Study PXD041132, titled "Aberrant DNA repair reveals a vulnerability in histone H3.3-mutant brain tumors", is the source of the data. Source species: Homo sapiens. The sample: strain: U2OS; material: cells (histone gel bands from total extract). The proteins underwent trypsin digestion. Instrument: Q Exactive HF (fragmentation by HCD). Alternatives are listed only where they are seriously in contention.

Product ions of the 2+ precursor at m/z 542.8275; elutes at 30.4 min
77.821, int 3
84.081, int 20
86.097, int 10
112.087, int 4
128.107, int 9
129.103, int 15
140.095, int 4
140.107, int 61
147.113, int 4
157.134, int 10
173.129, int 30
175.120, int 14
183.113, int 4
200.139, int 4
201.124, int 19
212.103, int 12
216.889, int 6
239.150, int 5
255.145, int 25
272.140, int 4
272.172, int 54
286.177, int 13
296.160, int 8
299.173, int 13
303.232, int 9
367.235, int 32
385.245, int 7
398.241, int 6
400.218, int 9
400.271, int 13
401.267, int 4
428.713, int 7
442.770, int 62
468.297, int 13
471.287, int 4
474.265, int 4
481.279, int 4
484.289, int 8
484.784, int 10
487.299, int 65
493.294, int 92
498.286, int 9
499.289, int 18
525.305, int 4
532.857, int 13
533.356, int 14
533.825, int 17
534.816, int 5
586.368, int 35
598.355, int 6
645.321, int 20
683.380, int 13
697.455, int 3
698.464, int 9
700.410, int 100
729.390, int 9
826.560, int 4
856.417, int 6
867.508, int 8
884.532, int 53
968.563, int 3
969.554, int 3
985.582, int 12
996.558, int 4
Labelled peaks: 700.410 = y6 | 493.294 = y8^2+ | 487.299 = y4 | 442.770 = y7^2+ | 272.172 = y2 | 884.532 = y7 | 586.368 = y5 | 367.235 = b3-H2O | 173.129 = a2 | 255.145 = y2-NH3 | 84.081 = immonium K-NH3 | 201.124 = b2 | 499.289 = b4 | 533.825 = prec-H2O^2+ | 175.120 = y1 | 299.173 = internal K(+56.03)N | 400.271 = y3 | 286.177 = internal TK(+56.03) | 683.380 = y6-NH3 | 985.582 = y8 | 484.784 = y8-NH3^2+ | 400.218 = internal TK(+56.03)N | 867.508 = y7-NH3 | 484.289 = y8-H2O^2+ | 385.245 = b3 | 598.355 = b5 | 398.241 = b7-H2O^2+ | 112.087 = immonium R-NH3 | 183.113 = b2-H2O | 481.279 = b4-H2O | 968.563 = y8-NH3
Top candidate: VTK(+56.03)NVSKPR, probability 0.90
Modifications: propionylation on K3; Formula: C47H85N15O14; Theoretical neutral mass: 1083.6400 Da; Precursor mass error: +0.4 ppm; Cleavages seen: 8 of 8; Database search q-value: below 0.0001; Protein: Large ribosomal subunit protein eL36 (RPL36, Q9Y3U8); Location: 17-25; Taxon: Homo sapiens; Precursor neutral mass: 1083.640 Da